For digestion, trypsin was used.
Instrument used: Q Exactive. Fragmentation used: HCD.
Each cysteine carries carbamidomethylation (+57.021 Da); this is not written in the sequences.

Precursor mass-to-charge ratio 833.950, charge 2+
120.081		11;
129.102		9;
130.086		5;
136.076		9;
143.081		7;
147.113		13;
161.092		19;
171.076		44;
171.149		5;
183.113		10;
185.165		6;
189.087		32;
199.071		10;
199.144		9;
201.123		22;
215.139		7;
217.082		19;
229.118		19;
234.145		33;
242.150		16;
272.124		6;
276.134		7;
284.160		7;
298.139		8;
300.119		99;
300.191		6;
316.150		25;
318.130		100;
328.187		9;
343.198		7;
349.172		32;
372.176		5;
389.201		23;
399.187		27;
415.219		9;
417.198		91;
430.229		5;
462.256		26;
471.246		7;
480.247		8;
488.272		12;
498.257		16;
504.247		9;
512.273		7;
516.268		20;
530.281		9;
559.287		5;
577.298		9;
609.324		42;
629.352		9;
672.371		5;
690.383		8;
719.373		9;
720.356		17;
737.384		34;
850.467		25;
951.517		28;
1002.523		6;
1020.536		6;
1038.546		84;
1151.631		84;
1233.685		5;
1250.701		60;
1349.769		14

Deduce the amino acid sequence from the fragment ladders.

Converting the precursor at m/z 833.950 (2+) to neutral mass gives 1665.885 Da.

The y series goes from the C-terminus, and its starting value is water plus a proton (19.018):
y1 147.113: +128.095 = K
y2 234.145: +87.032 = S
y3 349.172: +115.027 = D
y4 462.256: +113.084 = L/I
y5 609.324: +147.068 = F
y6 737.384: +128.060 = Q
y7 850.467: +113.083 = L/I
y8 951.517: +101.050 = T
y9 1038.546: +87.029 = S
y10 1151.631: +113.085 = L/I
y11 1250.701: +99.070 = V
y12 1349.769: +99.068 = V
Final y -> MH+: 317.12 = perhaps M + W (order unknown)

b ladder (N-terminus first), start = proton (1.007):
b2 189.087: +188.080 = perhaps G + M, or S + T (order unknown)
b3 318.130: +129.043 = E
b4 417.198: +99.068 = V
b5 516.268: +99.070 = V
b6 629.352: +113.084 = L/I

Partial sequence: [gap 188.080]EVVLSTLQFLDSK. L stands for leucine or isoleucine, which have the same mass.

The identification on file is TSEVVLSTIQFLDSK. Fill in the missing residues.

TS accounts for the 188.080 gap (calc. 188.080).
The peptide's calculated mass is 1665.883 Da.

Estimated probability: 99%
What each peak is:
120.081 imm. F
129.102 y1-18
130.086 y1-17
147.113 y1
161.092 a2
171.076 b2-18
171.149 internal VV-28
183.113 internal LS-18
189.087 b2
199.071 internal SE-18
199.144 internal VV
201.123 internal LS
215.139 internal TI
217.082 internal SE
229.118 internal EV
234.145 y2
242.150 internal IQ
276.134 internal QF
298.139 internal SEV-18
300.119 b3-18
300.191 internal VLS
316.150 internal SEV
318.130 b3
328.187 internal EVV
343.198 internal TIQ
349.172 y3
389.201 a4
399.187 b4-18
415.219 internal SEVV
417.198 b4
430.229 internal STIQ
462.256 y4
488.272 a5
498.257 b5-18
504.247 internal QFLD
516.268 b5
609.324 y5
629.352 b6
719.373 y6-18
720.356 y6-17
737.384 y6
850.467 y7
951.517 y8
1020.536 y9-18
1038.546 y9
1151.631 y10
1250.701 y11
1349.769 y12